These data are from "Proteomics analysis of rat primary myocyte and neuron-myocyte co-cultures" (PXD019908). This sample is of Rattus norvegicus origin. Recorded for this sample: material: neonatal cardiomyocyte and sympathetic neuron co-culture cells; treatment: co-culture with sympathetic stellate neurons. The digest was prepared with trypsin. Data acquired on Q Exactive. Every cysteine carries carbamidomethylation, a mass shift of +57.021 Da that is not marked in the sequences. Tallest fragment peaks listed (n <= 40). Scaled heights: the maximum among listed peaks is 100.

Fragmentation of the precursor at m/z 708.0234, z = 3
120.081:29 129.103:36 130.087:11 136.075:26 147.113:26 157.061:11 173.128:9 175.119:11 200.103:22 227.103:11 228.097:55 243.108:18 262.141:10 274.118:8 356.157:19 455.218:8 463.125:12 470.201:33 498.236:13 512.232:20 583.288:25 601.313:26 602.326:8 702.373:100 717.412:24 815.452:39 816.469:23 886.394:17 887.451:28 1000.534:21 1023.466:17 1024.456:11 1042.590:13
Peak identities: 120.081 is Imm-F, 129.103 is y1-H2O, 130.087 is y1-NH3, 147.113 is y1, 227.103 is internal EP, 262.141 is y2, 274.118 is b3-H2O, 455.218 is internal PEID, 512.232 is b9++, 601.313 is y5, 702.373 is y6, 887.451 is y8, 1000.534 is y9, 1023.466 is b9
Putative peptide: GSFEPRPDHVLGQTPEIDK
Reliability: 0.90
Chemical formula: C93H144N26O31
Precursor mass error: -0.3 ppm
Bonds covered: 7 of 18
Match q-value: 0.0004